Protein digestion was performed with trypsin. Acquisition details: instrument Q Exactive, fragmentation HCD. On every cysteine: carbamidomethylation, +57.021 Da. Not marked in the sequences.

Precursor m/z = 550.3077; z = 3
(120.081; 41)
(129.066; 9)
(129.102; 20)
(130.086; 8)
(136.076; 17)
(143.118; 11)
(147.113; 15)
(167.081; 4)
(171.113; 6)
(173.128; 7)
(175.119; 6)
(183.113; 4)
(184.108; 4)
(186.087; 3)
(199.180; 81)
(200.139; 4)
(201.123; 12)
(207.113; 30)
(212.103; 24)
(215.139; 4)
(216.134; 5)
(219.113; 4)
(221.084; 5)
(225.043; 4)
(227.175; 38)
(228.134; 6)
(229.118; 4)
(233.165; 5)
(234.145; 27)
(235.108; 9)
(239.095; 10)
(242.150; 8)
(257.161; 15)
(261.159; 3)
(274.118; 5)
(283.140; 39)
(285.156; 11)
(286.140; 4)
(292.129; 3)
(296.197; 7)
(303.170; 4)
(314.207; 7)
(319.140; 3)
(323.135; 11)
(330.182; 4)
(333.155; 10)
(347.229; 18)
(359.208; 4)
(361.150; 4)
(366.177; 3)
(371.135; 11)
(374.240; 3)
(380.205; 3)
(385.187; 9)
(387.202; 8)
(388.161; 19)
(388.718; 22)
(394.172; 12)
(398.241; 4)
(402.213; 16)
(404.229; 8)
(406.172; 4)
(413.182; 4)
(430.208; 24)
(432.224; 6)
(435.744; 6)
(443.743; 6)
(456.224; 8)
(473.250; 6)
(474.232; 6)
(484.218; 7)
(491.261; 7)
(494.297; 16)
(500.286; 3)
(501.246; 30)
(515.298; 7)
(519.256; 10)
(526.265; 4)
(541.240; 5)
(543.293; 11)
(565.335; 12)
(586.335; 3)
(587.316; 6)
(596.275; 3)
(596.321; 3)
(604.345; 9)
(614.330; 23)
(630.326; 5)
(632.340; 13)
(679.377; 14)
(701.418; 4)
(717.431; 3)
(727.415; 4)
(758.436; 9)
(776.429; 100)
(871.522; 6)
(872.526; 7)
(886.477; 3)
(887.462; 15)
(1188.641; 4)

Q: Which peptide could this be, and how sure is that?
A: LLSFGGGLQPNAFLSK
Probability correct: 99%

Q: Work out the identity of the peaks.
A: 120.081 = immonium F; 129.102 = y1-18; 130.086 = y1-17; 143.118 = int GL-28; 147.113 = y1; 171.113 = int GL; 173.128 = int LS-28; 183.113 = int LS-18; 184.108 = int PN-28; 186.087 = int NA; 199.180 = a2; 201.123 = int LS; 207.113 = int SF-28; 212.103 = int PN; 216.134 = y2-18; 219.113 = int AF; 227.175 = b2; 228.134 = int GGL; 233.165 = int FL-28; 234.145 = y2; 235.108 = int SF; 242.150 = int LQ; 261.159 = int FL; 274.118 = int SFG-18; 283.140 = int PNA; 285.156 = int GGGL; 292.129 = int SFG; 296.197 = b3-18; 314.207 = b3; 319.140 = int FGGG; 333.155 = int NAF; 347.229 = y3; 380.205 = y7-17(2+); 388.718 = y7(2+); 430.208 = int PNAF; 443.743 = y8-18(2+); 494.297 = y4; 500.286 = b5-18; 543.293 = int PNAFL; 565.335 = y5; 604.345 = a7; 614.330 = b7-18; 630.326 = int PNAFLS; 632.340 = b7; 679.377 = y6; 727.415 = b8-18; 776.429 = y7; 886.477 = y8-18; 887.462 = y8-17; 1188.641 = y12

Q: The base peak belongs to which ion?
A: Peak at m/z 776.429, assigned y7: the last 7 residues (PNAFLSK), charge 1+.

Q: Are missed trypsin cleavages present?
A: None were missed.